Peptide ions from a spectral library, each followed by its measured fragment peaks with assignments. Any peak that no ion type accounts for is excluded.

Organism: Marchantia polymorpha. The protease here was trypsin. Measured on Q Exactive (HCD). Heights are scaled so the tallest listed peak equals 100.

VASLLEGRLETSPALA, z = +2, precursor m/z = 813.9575
141.102 24 internal PA-CO
143.118 20 a2
169.097 90 internal PA
171.113 31 b2
185.092 12 internal SP
201.123 12 internal SL
203.139 56 y2
240.135 24 b3-H2O
256.130 28 internal SPA
258.145 28 b3
282.182 43 internal PAL
343.235 10 a4
353.218 24 b4-H2O
369.214 12 internal SPAL
371.229 100 b4
385.246 13 internal ASLL
458.262 13 y5
484.313 10 b5
576.325 9 b11-H2O++
619.842 22 b12-H2O++
668.368 14 b13-H2O++
703.885 10 b14-H2O++
826.479 9 b8
1014.561 17 y10
1068.606 30 b10
1143.605 25 y11
1169.657 23 b11
1228.692 13 a12
1238.679 23 b12-H2O
1256.688 78 b12
1424.780 26 b14
Match confidence: almost certain